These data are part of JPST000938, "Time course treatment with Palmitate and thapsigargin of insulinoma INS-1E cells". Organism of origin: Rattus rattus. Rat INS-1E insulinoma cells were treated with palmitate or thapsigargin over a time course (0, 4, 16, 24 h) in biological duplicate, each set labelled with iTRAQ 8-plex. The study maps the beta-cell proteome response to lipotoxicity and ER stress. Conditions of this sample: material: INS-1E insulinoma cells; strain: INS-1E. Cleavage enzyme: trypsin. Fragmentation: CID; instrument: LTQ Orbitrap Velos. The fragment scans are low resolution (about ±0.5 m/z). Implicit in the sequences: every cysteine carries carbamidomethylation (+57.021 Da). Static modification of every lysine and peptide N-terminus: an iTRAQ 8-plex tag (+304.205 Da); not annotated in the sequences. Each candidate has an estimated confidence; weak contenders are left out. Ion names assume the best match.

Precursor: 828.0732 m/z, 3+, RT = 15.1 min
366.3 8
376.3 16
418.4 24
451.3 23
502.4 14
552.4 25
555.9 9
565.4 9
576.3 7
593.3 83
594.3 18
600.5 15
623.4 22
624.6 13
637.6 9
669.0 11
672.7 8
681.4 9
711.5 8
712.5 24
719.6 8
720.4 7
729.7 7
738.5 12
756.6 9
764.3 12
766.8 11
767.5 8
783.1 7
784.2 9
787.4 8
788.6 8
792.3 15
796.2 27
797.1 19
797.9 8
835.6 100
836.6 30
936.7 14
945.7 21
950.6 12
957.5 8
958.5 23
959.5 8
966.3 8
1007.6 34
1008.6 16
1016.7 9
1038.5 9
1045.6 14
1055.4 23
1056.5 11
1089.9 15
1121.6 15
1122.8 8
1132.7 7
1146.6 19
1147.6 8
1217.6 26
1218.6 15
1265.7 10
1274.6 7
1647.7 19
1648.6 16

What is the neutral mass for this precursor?
2481.198 Da; that is (m/z − 1.00728) times 3.

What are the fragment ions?
y1 +K = 451.3, y2 +T = 552.4, y3 +A = 623.4, y5 +PD = 835.6, y5(2+) = 418.4, y6 +D = 950.6, y7 +G = 1007.6, y8 +N = 1121.6, y10 +GS = 1265.7, y11(2+) +A = 669.0, y12(2+) +T = 719.6, y17(2+) = 945.7, b1 +A = 376.3, b3 +GC = 593.3, b5 +PP = 787.4, b7 +GN = 958.5, b8 +S = 1045.6, b9 +T = 1146.6, b10 +A = 1217.6, b11 +G = 1274.6, b12(2+) +S = 681.4, b14(2+) +NG = 766.8, b15 +D = 1647.7, b18(2+) +PDA = 966.3, y17-18(2+) = 936.7, b3-17 = 576.3, b10-18(2+) = 600.5, a3 = 565.4, y4 or b13(2+) = 738.5, b19(2+) or y18-18(2+) = 1016.7, b3 iso1 = 594.3, y5 iso1 = 836.6, b7 iso1 = 959.5, y7 iso1 = 1008.6, y8 iso1 = 1122.8, b9 iso1 = 1147.6, b10 iso1 = 1218.6, b15 iso1 = 1648.6

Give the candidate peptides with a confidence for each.
AGCPPGNSTAGSNGDPDATK (near certain, 99%)

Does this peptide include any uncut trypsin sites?
No.